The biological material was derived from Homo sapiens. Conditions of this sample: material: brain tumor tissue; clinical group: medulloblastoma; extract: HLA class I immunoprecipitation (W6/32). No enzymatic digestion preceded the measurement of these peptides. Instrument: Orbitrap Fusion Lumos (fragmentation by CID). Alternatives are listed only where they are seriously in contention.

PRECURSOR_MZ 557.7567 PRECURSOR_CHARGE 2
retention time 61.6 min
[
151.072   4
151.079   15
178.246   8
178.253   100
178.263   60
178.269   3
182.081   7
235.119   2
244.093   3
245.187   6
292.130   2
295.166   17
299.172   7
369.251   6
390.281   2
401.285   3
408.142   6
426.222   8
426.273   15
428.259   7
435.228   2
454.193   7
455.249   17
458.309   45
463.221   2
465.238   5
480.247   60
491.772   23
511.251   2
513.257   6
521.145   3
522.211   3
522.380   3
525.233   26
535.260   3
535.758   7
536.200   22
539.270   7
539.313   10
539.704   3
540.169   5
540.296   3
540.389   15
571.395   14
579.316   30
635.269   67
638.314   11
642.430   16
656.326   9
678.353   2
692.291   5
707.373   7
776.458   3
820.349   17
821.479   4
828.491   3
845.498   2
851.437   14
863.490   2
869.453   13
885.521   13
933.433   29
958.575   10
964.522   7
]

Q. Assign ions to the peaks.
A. 635.27 b5, 480.25 y4, 579.32 y5, 933.43 b8, 536.20 b4, 820.35 b7, 295.17 y2, 182.08 y1, 299.17 internal GQL, 707.37 y6, 408.14 b3, 692.29 b6, 463.22 y4-NH3

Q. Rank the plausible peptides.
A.
#1 DEYQVGQLY, near certain
Likely interfering peptide: EVGGEALGRLL [z=2] - 245.19 y2, 401.29 y3, 458.31 y4, 571.40 y5, 642.43 y6, 656.33 b7, 828.49 y8, 869.45 b9, 885.52 y9